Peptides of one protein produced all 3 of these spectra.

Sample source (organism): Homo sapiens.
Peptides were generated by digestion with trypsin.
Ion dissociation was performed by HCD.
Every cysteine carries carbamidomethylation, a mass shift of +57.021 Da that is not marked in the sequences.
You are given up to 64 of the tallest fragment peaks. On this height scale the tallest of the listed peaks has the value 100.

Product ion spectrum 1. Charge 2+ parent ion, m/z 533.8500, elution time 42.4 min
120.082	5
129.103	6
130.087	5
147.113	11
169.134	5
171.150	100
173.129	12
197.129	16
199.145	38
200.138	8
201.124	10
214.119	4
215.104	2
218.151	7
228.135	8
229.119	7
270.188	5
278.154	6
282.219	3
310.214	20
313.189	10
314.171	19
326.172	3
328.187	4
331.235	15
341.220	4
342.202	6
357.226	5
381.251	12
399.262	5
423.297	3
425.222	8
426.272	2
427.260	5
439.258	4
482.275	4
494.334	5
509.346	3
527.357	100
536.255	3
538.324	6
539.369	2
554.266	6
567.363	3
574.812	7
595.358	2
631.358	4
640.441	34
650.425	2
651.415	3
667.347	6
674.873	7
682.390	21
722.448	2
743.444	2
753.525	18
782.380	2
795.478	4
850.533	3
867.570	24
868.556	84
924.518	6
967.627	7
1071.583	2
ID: VVN(deam)IIPVIAK
Match probability: 99%
Marked peaks:
120.082	5	?
129.103	6	y1-H2O
130.087	5	y1-NH3
147.113	11	y1
169.134	5	int. PV-CO
171.150	100	a2
173.129	12	?
197.129	16	int. PV
199.145	38	b2
200.138	8	y2-H2O
201.124	10	y2-NH3
214.119	4	?
215.104	2	int. VN(deam)
218.151	7	y2
228.135	8	?
229.119	7	int. N(deam)I
270.188	5	?
278.154	6	?
282.219	3	?
310.214	20	int. IPV
313.189	10	?
314.171	19	b3
326.172	3	?
328.187	4	int. VN(deam)I
331.235	15	y3
341.220	4	?
342.202	6	int. N(deam)II
357.226	5	?
381.251	12	int. PVIA
399.262	5	a4
423.297	3	int. IIPV
425.222	8	?
426.272	2	?
427.260	5	b4
439.258	4	int. N(deam)IIP
482.275	4	?
494.334	5	?
509.346	3	?
527.357	100	y5
536.255	3	?
538.324	6	?
539.369	2	?
554.266	6	?
567.363	3	?
574.812	7	?
595.358	2	?
631.358	4	?
640.441	34	y6
650.425	2	?
651.415	3	?
667.347	6	?
674.873	7	?
682.390	21	?
722.448	2	?
743.444	2	?
753.525	18	y7
782.380	2	?
795.478	4	?
850.533	3	?
867.570	24	?
868.556	84	y8
924.518	6	?
967.627	7	y9
1071.583	2	?

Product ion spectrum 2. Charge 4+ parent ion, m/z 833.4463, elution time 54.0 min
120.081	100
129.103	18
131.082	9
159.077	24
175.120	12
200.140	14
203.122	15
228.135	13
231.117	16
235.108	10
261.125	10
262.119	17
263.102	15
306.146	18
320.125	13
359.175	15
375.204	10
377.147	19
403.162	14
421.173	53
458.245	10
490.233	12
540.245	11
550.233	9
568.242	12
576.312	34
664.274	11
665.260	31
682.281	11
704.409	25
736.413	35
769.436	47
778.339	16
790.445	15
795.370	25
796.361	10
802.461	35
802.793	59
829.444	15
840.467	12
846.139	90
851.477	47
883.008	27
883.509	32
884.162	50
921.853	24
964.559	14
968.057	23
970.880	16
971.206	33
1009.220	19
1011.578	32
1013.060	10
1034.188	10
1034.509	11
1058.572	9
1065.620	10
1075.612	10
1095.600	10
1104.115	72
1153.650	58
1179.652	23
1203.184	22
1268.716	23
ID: TGFDFNIMVVGQSGLGKSTLVNTLFKSQVSR
Match probability: 99%
Marked peaks:
120.081	100	imm(F)
129.103	18	?
131.082	9	a2
159.077	24	b2
175.120	12	y1
200.140	14	int. NI-CO
203.122	15	int. MV-CO
228.135	13	int. NI
231.117	16	int. MV
235.108	10	int. FD-CO
261.125	10	?
262.119	17	int. FN
263.102	15	int. FD
306.146	18	b3
320.125	13	int. GFD
359.175	15	int. NIM
375.204	10	int. FNI
377.147	19	int. DFN
403.162	14	b4-H2O
421.173	53	b4
458.245	10	int. NIMV
490.233	12	int. DFNI
540.245	11	a5
550.233	9	b5-H2O
568.242	12	b5
576.312	34	y5
664.274	11	b6-H2O
665.260	31	b6-NH3
682.281	11	b6
704.409	25	y6
736.413	35	y21+++
769.436	47	y22+++
778.339	16	b7-NH3
790.445	15	y14++
795.370	25	b7
796.361	10	?
802.461	35	y23+++
802.793	59	y23+++ 13C
829.444	15	?
840.467	12	?
846.139	90	y24+++
851.477	47	y7
883.008	27	y16++
883.509	32	y16++ 13C
884.162	50	?
921.853	24	y26+++
964.559	14	y8
968.057	23	y18++
970.880	16	y27+++
971.206	33	y27+++ 13C
1009.220	19	y28+++
1011.578	32	y19++
1013.060	10	?
1034.188	10	?
1034.509	11	?
1058.572	9	?
1065.620	10	?
1075.612	10	y20++
1095.600	10	y21-NH3++
1104.115	72	y21++
1153.650	58	y22++
1179.652	23	y10
1203.184	22	y23++
1268.716	23	?

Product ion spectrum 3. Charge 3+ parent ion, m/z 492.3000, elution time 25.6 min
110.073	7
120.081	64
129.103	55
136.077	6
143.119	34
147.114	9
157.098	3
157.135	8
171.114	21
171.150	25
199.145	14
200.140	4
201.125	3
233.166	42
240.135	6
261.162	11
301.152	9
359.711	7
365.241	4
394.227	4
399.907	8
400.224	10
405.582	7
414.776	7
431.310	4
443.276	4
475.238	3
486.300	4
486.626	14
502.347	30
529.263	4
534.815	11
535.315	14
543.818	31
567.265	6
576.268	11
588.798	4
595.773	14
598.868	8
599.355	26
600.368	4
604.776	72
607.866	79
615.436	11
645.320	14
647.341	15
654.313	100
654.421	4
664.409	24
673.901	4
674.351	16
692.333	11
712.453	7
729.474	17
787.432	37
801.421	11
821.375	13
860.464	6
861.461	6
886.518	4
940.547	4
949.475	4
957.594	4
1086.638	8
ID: FLKEEVNIARKK
Match probability: 90%
Marked peaks:
110.073	7	?
120.081	64	imm(F)
129.103	55	y1-H2O
136.077	6	?
143.119	34	?
147.114	9	y1
157.098	3	?
157.135	8	?
171.114	21	?
171.150	25	?
199.145	14	?
200.140	4	?
201.125	3	?
233.166	42	a2
240.135	6	?
261.162	11	b2
301.152	9	?
359.711	7	?
365.241	4	y6++
394.227	4	?
399.907	8	?
400.224	10	?
405.582	7	y10+++
414.776	7	y7++
431.310	4	y3
443.276	4	y11+++
475.238	3	?
486.300	4	p-H2O+++
486.626	14	p-NH3+++
502.347	30	y4
529.263	4	?
534.815	11	y9-H2O++
535.315	14	y9-H2O++ 13C
543.818	31	y9++
567.265	6	?
576.268	11	?
588.798	4	?
595.773	14	?
598.868	8	y10-H2O++
599.355	26	y10-NH3++
600.368	4	?
604.776	72	?
607.866	79	y10++
615.436	11	y5
645.320	14	?
647.341	15	b5
654.313	100	?
654.421	4	?
664.409	24	y11++
673.901	4	?
674.351	16	?
692.333	11	?
712.453	7	y6-NH3
729.474	17	y6
787.432	37	?
801.421	11	?
821.375	13	?
860.464	6	?
861.461	6	?
886.518	4	?
940.547	4	?
949.475	4	?
957.594	4	y8
1086.638	8	y9

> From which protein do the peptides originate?
Neuronal-specific septin-3 (SEPTIN3, Q9UH03).

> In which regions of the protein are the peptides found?
TGFDFNIMVVGQSGLGKSTLVNTLFKSQVSR (58-88), FLKEEVNIARKK (153-164), VVNIIPVIAK (199-208).

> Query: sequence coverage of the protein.
53 of 358 residues covered (15%).